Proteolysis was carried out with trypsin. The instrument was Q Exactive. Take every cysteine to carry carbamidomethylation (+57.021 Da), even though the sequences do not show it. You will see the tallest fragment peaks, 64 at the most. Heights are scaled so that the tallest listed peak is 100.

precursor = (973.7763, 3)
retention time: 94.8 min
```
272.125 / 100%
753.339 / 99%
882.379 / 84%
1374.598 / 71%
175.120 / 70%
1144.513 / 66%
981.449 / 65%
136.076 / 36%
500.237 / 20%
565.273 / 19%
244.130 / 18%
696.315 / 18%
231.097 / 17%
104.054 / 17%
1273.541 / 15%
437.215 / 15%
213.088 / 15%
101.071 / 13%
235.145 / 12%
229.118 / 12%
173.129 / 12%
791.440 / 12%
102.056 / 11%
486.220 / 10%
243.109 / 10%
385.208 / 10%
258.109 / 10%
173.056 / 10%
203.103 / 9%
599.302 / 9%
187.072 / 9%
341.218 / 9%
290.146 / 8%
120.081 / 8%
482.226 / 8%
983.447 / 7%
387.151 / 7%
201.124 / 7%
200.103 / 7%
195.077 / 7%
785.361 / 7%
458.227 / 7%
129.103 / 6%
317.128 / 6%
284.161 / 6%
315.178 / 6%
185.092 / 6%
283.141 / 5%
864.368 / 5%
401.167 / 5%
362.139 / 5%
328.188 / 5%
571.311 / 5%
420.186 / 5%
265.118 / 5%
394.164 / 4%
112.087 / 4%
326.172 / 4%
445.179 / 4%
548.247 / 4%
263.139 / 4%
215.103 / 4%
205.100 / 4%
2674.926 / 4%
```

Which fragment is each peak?
  175.120 y1+ +R
  290.146 y2+ +D
  437.215 y3+ +F
  565.273 y4+ +Q
  283.141 y4++
  696.315 y5+ +M
  753.339 y6+ +G
  882.379 y7+ +E
  981.449 y8+ +V
  1144.513 y9+ +Y
  1374.598 y11+ +TE
  173.056 b2+ +DG
  272.125 b3+ +V
  385.208 b4+ +I
  500.237 b5+ +D
  599.302 b6+ +V
  785.361 b8+ +GE
  420.186 y3-NH3+
  548.247 y4-NH3+
  864.368 y7-H2O+
  482.226 b5-H2O+
  244.130 a3+
  571.311 a6+
  173.129 int(TV-CO)
  187.072 int(GE)
  200.103 int(AQ)
  201.124 int(TV)
  203.103 int(ET-CO)
  213.088 int(ET-H2O)
  215.103 int(DV)
  229.118 int(ID)
  231.097 int(ET)
  235.145 int(YV-CO)
  258.109 int(GEA)
  263.139 int(YV)
  317.128 int(GMQ)
  328.188 int(VID)
  362.139 int(TME)
  394.164 int(TEY)
  401.167 int(DVGE)
  101.071 imm(Q)
  102.056 imm(E)
  104.054 imm(M)
  112.087 imm(R-NH3)
  120.081 imm(F)
  136.076 imm(Y)

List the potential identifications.
1. DGVIDVGEAQTMETVTEYVEGMQFDR, 99%

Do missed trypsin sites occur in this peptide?
No missed sites.

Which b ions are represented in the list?
b2, b3, b4, b5, b6 and b8.

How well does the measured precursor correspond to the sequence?
Taking 973.7723 as the calculated m/z, the error equals +4.1 ppm.

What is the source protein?
Chaperonin GroEL (groEL, A0AA87TFM2, Treponema medium), residues 171 to 196.